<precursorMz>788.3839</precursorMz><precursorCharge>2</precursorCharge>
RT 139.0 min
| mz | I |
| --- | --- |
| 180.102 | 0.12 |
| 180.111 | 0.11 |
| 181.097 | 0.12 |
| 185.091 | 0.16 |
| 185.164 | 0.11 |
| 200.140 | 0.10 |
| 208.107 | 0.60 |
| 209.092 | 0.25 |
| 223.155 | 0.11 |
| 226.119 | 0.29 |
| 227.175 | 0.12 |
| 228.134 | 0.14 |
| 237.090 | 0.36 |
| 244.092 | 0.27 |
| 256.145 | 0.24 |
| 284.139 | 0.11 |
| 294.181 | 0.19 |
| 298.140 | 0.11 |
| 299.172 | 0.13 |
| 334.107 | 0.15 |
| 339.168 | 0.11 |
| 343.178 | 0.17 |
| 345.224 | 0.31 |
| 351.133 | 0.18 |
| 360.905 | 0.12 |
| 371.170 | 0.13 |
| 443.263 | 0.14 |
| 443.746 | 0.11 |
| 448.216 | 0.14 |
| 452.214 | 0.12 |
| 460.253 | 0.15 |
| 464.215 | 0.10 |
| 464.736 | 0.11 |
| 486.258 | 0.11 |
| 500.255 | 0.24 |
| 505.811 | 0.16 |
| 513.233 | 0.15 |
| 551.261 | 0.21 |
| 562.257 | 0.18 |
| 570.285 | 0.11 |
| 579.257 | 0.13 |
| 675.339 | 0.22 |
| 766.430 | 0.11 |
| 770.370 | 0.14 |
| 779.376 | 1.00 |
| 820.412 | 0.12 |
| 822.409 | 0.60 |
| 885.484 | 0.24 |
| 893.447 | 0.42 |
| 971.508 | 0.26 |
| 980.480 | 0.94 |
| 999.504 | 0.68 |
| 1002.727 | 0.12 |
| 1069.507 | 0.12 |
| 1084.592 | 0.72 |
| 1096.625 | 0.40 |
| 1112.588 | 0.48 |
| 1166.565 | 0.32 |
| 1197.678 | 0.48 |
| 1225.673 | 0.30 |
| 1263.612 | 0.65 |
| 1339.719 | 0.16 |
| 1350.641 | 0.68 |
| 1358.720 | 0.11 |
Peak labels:
208.107  b2-H2O
209.092  b2-NH3
226.119  b2
371.170  int(SPW)
448.216  y4
562.257  y5
579.257  b5-NH3
675.339  y6
779.376  p-H2O^2+
822.409  y7
893.447  y8
980.480  y9
1166.565  y10
1263.612  y11
1350.641  y12
Leading candidate: QPSPWSAFLNTGDR - 99%
Formula: C70H102N20O22 | Backbone bonds with an ion: 9 of 13 | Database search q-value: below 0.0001 | Protein: Para-aminobenzoate synthetase, putative (CT1712, Q8KBS1) | Protein's organism: Chlorobaculum tepidum | Observed mass: 1574.753 Da

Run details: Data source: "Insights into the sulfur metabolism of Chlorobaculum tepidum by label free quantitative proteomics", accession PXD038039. The sample was prepared from Chlorobaculum tepidum TLS. Conditions of this sample: material: whole cell lysate; time: 20 hours post incubation. The enzyme used for digestion was trypsin. Dissociation method: HCD.